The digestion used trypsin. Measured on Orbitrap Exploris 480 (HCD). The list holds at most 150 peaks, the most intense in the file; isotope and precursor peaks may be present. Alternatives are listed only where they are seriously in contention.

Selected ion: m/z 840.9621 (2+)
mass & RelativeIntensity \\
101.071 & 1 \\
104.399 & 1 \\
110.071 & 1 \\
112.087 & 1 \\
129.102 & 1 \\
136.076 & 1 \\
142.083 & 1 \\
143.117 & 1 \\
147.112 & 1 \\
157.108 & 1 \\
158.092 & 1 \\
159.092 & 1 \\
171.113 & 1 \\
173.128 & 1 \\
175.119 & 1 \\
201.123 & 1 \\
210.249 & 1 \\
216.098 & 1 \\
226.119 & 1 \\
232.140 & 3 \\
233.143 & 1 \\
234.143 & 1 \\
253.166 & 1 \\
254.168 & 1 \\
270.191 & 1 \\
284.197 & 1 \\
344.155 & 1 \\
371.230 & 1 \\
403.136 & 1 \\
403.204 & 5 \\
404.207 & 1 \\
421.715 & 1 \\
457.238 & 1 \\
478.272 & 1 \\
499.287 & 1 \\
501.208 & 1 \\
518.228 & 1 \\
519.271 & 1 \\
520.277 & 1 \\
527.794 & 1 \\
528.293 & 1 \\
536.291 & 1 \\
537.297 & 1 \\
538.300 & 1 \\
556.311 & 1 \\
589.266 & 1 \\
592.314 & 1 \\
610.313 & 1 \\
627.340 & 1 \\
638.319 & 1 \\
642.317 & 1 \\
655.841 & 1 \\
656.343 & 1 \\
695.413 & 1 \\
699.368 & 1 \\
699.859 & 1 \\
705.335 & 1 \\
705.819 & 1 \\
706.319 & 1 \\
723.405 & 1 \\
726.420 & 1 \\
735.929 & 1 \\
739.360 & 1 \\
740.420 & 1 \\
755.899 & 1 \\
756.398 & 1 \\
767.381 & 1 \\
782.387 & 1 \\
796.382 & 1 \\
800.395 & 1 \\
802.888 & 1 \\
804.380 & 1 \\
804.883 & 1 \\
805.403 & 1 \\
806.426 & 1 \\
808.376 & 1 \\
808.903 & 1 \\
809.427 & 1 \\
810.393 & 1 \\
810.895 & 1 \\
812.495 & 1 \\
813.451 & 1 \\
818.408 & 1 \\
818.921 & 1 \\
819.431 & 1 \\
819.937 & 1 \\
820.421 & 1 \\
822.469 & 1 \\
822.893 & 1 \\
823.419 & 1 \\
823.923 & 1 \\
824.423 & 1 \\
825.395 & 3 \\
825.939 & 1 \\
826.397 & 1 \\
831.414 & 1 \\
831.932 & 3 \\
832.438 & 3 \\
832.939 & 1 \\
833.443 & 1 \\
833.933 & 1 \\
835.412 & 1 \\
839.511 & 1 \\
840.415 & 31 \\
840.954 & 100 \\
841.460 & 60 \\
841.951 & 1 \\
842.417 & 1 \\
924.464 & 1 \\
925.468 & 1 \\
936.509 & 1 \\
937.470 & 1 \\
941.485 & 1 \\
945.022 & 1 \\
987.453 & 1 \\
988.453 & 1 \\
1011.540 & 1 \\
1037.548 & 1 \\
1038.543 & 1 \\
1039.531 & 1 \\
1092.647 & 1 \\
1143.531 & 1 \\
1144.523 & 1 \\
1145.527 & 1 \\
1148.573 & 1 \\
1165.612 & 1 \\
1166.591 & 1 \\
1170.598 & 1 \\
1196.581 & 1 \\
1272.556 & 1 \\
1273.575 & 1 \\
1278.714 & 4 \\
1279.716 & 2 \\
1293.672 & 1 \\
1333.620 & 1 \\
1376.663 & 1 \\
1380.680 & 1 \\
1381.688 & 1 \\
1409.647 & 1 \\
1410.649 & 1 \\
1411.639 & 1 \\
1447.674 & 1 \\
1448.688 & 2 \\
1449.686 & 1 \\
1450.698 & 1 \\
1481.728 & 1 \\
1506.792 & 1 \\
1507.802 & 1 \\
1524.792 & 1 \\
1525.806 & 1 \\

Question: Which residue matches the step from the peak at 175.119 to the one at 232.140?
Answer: The step is 57.021; glycine (G) has residue mass 57.021 and matches it.

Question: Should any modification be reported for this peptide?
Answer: No.

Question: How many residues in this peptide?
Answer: Residues: 16.

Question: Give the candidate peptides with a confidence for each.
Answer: GIISQQLVPRADGNGR
Conf.: very strong
Next best: none in contention

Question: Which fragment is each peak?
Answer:
- 101.071: immonium Q
- 112.087: immonium R-17
- 143.117: a2
- 157.108: y1-18
- 158.092: y1-17
- 171.113: b2
- 173.128: int IS-28
- 175.119: y1
- 201.123: int IS
- 216.098: int SQ
- 232.140: y2
- 233.143: y2 M+1
- 284.197: b3
- 344.155: int SQQ
- 371.230: b4
- 403.204: y4
- 404.207: y4 M+1
- 421.715: y8^2+
- 457.238: int ISQQ
- 499.287: b5
- 501.208: y5-17
- 518.228: y5
- 519.271: y10-17^2+
- 527.794: y10^2+
- 528.293: y10^2+ M+1
- 589.266: y6
- 610.313: b6-17
- 627.340: b6
- 655.841: y12^2+
- 656.343: y12^2+ M+1
- 699.368: y13^2+
- 723.405: b7-17
- 740.420: b7
- 755.899: y14^2+
- 822.469: b8-17
- 825.395: y8-17
- 826.397: y8-17 M+1
- 840.954: parent^2+
- 841.460: parent^2+ M+1
- 924.464: y9-17
- 925.468: y9-17 M+1
- 941.485: y9
- 1037.548: y10-17
- 1038.543: y10-17 M+1
- 1092.647: b10
- 1165.612: y11-17
- 1278.714: b12
- 1279.716: b12 M+1
- 1293.672: y12-17
- 1380.680: y13-17
- 1381.688: y13-17 M+1
- 1506.792: b15
- 1507.802: b15 M+1